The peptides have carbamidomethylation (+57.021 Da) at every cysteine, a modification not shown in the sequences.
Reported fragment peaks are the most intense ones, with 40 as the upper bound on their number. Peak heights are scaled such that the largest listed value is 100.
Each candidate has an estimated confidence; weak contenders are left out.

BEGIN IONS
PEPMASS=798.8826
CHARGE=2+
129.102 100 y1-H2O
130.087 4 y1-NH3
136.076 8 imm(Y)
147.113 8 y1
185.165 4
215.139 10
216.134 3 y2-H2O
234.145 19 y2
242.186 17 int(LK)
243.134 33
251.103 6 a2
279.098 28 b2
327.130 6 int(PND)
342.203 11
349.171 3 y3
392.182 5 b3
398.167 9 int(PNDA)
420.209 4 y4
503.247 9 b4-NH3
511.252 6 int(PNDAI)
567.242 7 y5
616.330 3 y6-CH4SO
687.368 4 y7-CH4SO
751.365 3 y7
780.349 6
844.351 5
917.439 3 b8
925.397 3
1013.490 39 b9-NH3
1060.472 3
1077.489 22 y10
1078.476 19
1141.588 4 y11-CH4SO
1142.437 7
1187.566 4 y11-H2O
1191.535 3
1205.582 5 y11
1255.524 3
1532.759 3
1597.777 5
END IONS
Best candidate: YDLKPNDAIM(ox)ADSK (prob. 99%)
Chemical formula: C68H109N17O25S | Calculated monoisotopic mass: 1595.7501 Da | Precursor error: +0.3 ppm | Cleavages seen: 10 of 13 | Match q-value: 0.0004

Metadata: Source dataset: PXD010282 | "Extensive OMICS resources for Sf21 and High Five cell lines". Species in the dataset: Spodoptera frugiperda and Trichoplusia ni. Recorded for this sample: strain: Sf21; material: cells; extract: tryptic peptides, high pH reversed-phase prefractionated; method: MaxQuant Andromeda peak list, HCD FTMS. The enzyme used for digestion was trypsin. Note that fragments of known charge are reported as if singly charged.